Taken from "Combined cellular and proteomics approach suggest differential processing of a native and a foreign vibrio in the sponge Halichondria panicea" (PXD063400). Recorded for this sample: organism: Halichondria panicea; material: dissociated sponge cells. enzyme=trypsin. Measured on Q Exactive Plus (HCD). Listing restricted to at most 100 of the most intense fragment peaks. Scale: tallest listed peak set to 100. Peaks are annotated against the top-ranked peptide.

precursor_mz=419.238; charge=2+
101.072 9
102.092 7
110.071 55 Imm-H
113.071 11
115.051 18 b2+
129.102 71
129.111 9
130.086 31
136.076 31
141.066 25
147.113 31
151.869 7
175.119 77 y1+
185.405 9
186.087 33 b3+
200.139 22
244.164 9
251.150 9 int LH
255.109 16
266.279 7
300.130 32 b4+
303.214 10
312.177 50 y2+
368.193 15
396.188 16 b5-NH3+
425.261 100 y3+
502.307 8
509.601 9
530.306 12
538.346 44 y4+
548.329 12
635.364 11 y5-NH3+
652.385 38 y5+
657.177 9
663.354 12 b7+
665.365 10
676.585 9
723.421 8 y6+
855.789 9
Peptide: GGANILHR (confidence 0.99)
PTMs: none
Monoisotopic mass: 836.4617 Da
Matched intensity: 56%
Cleavages seen: 6 of 7
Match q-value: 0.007